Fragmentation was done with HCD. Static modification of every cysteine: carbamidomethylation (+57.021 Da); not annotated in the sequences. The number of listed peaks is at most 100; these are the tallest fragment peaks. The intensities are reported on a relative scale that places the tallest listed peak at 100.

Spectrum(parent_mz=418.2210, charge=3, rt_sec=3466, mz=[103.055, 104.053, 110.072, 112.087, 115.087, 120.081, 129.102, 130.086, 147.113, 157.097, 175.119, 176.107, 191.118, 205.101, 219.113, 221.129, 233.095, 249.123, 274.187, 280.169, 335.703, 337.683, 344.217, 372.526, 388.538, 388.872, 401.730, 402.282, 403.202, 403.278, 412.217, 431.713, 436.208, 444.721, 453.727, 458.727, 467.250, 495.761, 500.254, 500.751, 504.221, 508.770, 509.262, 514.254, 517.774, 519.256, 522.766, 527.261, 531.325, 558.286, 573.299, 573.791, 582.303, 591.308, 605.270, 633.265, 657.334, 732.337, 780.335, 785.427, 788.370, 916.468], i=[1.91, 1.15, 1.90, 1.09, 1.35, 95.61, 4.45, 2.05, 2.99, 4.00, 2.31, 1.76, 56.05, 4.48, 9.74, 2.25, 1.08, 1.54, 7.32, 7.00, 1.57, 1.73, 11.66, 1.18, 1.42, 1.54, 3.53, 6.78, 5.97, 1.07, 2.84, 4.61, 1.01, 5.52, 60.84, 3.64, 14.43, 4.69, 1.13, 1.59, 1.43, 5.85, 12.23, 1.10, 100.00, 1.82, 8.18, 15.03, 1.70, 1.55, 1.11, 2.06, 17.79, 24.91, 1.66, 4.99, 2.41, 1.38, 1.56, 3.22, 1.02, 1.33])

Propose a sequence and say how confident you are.
AFTMDREVRK
Certainty: 99%

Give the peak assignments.
mz,ion
517.774,y8^2
120.081,imm F
191.118,a2
591.308,y9^2
582.303,y9-H2O^2
467.250,y7^2
509.262,y8-NH3^2
344.217,y5^2
219.113,b2
402.282,y3
508.770,y8-H2O^2
205.101,internal-TM-CO
129.102,y1-H2O
401.730,y6^2
785.427,y6-NH3
147.113,y1
412.217,prec-H2O^3
221.129,internal-FT-CO
130.086,y1-NH3
531.325,y4
335.703,y5-NH3^2
249.123,internal-FT
504.221,internal-TMDR
916.468,y7-NH3
104.053,imm M
112.087,imm R-NH3
233.095,internal-TM

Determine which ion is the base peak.
Ion: y8^2. m/z: 517.774. Corresponds to the last 8 residues (TMDREVRK), charge 2+.

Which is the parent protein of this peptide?
Argininosuccinate synthase (ASS1, P00966), residues 299 to 308.